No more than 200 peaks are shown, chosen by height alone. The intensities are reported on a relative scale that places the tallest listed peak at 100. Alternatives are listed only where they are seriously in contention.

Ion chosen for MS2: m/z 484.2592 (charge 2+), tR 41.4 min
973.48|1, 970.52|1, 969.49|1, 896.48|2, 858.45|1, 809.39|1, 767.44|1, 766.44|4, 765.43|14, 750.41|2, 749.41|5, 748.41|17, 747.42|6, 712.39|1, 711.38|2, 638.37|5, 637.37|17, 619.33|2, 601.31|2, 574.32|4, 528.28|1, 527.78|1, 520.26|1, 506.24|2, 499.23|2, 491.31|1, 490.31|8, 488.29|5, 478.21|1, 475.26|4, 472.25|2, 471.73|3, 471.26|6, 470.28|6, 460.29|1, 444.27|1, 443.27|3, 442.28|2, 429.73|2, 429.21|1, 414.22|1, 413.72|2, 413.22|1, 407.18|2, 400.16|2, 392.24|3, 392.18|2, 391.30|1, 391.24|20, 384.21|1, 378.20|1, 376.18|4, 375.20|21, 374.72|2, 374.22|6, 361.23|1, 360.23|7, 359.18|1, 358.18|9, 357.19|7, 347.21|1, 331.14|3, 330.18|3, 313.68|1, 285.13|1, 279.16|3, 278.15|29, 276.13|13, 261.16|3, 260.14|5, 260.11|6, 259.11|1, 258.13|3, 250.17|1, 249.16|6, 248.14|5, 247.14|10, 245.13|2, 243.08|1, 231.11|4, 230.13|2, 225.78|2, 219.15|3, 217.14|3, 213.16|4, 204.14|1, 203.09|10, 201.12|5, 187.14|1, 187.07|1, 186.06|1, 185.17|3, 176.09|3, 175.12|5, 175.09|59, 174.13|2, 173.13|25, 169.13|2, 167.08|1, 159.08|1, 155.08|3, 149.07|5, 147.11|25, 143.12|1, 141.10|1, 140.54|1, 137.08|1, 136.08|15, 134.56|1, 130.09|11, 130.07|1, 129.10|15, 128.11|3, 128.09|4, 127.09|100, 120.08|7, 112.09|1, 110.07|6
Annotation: a2 175.09; y2 278.15; y1 147.11; internal QFV 375.20; y3 391.24; y5 637.37; y6-NH3 748.41; y1-H2O 129.10; y6 765.43; y1-NH3 130.09; b2 203.09; y4 490.31; imm F 120.08; internal FVI 360.23; y6-NH3 isotope 749.41; y5 isotope 638.37; y2-H2O 260.14; y6 isotope 766.44; precursor-H2O++ 475.26; a2 isotope 176.09; b3 331.14; y3 isotope 392.24; y2 isotope 279.16; internal MQFV 506.24; y7 896.48; internal MQF 407.18; y6-NH3 2nd isotope 750.41; y4 isotope 491.31; internal FVI isotope 361.23; b4 478.21
Putative peptide: AMQFVIMK
ID confidence: 99%
PTMs: none | Formula: C44H74N10O10S2 | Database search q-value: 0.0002 | Stretches of unproven order: none

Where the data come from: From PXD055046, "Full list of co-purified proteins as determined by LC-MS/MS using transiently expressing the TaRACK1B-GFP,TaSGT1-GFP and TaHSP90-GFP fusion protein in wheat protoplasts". The sample was obtained from Triticum aestivum. Sample details: material: protoplasts; genotype: transient expression of TaSGT1-GFP; treatment: bait TaSGT1-GFP; time: 16 h after transfection; extract: immunoprecipitation eluate. Enzymatic digestion was performed using trypsin. Fragmentation | HCD.